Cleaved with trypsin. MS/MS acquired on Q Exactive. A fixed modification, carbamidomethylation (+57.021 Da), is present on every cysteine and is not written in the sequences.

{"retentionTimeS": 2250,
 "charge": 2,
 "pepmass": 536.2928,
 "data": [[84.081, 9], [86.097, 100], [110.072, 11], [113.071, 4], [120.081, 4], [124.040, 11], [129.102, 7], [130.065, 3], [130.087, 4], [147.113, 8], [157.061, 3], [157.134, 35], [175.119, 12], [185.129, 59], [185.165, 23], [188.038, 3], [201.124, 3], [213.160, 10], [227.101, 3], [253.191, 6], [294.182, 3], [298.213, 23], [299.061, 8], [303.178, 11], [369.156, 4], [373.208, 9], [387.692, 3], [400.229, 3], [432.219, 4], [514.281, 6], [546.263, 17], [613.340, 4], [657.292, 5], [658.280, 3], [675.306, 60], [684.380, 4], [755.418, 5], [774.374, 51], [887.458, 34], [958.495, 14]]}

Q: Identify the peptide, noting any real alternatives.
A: LALVENEQR
How sure: 99%

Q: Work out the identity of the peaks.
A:
* 86.10 = imm. L/I
* 675.31 = y5
* 185.13 = b2
* 774.37 = y6
* 157.13 = a2
* 887.46 = y7
* 185.17 = int(LV-28)
* 298.21 = b3
* 546.26 = y4
* 958.50 = y8
* 175.12 = y1
* 303.18 = y2
* 213.16 = int(LV)
* 657.29 = y5-18
* 432.22 = y3
* 387.69 = y6^2
* 658.28 = y5-17
Likely also present: EWAAVNPQR, 2+, precursor 535.77. Ions: y3 400.23, y5 613.34, y6 684.38, y7 755.42